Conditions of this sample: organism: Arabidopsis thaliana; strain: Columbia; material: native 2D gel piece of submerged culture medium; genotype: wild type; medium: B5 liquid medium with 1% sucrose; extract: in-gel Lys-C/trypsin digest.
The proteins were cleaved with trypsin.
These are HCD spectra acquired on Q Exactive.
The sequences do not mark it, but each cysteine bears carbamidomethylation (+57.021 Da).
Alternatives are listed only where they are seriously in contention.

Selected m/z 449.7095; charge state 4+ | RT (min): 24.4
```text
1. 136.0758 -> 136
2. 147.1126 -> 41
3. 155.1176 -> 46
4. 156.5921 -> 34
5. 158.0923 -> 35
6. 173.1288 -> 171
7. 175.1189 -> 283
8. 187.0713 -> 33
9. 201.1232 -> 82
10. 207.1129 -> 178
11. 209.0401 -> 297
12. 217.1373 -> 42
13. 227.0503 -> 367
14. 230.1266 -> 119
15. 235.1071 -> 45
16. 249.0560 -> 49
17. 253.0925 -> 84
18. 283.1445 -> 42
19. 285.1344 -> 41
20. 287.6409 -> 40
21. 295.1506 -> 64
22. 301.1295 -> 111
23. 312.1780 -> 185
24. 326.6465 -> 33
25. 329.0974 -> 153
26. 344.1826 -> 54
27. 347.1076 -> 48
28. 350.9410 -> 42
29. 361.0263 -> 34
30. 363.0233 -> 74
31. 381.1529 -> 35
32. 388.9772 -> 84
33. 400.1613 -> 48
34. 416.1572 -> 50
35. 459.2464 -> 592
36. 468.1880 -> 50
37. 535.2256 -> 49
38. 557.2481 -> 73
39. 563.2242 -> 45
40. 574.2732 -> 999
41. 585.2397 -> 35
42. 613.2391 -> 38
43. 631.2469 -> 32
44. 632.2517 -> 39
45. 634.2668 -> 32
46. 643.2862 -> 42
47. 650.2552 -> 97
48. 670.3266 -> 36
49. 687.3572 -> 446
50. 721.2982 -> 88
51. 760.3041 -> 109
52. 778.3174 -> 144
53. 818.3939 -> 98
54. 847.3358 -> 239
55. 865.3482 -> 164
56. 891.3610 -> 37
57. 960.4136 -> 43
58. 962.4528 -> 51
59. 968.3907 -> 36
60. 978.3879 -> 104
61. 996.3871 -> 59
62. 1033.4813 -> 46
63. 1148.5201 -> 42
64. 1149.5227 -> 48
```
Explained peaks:
175.1189	y1 +R
312.1780	y2 +H
156.5921	y2^2
459.2464	y3 +F
230.1266	y3^2
574.2732	y4 +D
287.6409	y4^2
687.3572	y5 +I
344.1826	y5^2
818.3939	y6 +M
962.4528	y8 +GS
1033.4813	y9 +A
1148.5201	y10 +D
643.2862	y11^2 +H
201.1232	b2 +LS
158.0923	y1-NH3
295.1506	y2-NH3
557.2481	y4-NH3
670.3266	y5-NH3
960.4136	b9-H2O
173.1288	a2
187.0713	int. DA
207.1129	int. SF-CO
235.1071	int. SF
253.0925	int. HD
285.1344	int. FH
301.1295	int. YH
381.1529	int. HDAG
400.1613	int. DFH
416.1572	int. YHD
563.2242	int. FYHD
136.0758	Imm-Y
1149.5227	y10+i
ID: LSFYHDAGSMIDFHR
How sure: 0.99
Precursor error: -3.3 ppm; Explained intensity: 62%; Measured neutral mass: 1794.809 Da; Residues whose order the peaks leave open: L1-S2, F3-Y4, G8-S9